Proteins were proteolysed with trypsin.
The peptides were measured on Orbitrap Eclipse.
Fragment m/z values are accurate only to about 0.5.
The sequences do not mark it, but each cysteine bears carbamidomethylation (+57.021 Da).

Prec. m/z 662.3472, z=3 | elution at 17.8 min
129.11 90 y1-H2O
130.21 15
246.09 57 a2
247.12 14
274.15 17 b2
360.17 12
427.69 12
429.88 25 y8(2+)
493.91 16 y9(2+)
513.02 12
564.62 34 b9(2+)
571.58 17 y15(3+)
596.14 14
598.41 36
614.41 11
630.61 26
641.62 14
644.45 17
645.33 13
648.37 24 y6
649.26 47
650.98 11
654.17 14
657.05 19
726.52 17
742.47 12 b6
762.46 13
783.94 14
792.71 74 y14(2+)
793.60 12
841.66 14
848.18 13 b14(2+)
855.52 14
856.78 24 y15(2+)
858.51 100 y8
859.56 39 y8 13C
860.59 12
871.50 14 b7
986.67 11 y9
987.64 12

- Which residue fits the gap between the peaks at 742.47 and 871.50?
  Difference 129.03, in line with glutamate (E) (residue mass 129.04).

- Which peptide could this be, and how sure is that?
  CLKPNEEKKPLGWNGSK, secure

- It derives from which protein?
  Myosin-B/C (O00936), residues 676 to 692.

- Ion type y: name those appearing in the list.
  y6, y8, y9, y14 and y15.